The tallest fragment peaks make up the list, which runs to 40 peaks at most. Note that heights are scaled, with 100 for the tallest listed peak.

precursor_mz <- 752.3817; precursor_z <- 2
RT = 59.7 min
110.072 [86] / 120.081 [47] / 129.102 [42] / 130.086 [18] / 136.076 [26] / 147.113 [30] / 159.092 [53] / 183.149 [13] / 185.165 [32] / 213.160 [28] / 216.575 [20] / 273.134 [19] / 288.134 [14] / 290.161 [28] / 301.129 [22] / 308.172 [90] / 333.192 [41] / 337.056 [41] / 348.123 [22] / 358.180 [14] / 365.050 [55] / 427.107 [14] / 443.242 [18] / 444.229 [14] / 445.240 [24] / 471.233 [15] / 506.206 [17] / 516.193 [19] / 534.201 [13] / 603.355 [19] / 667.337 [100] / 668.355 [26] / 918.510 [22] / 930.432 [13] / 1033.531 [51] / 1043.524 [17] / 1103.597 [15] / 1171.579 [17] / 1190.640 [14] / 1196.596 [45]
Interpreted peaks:
y11++	667.337
b3	308.172
Imm-H	110.072
Imm-W	159.092
y9	1033.531
y10	1196.596
y1-H2O	129.102
y2	333.192
y1	147.113
b3-H2O	290.161
Imm-Y	136.076
y8	918.510
HY internal	301.129
HY-CO internal	273.134
y1-NH3	130.086
y3-H2O	443.242
b10	1043.524
b11	1171.579
b4	471.233
y3-NH3	444.229
b9	930.432
Proposed sequence: AVHYN(deam)GSSLLQWK
Posterior probability: 98%
Bonds covered: 8 of 12
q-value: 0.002
Neutral mass: 1502.749 Da
Stretches of unproven order: A1-V2, G6-L9

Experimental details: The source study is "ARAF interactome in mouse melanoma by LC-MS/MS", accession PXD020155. Biological source: Mus musculus. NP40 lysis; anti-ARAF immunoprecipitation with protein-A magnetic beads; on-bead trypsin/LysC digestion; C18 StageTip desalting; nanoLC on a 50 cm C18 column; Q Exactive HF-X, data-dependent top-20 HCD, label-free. Experimental condition: strain: NRAS-mutated mouse melanoma cells; material: cultured melanoma cells; medium: HAM F-12 with 10% fetal bovine serum; extract: anti-ARAF immunoprecipitation, on-bead tryptic digest. Proteolysis was carried out with trypsin. Acquired on Q Exactive HF-X with HCD.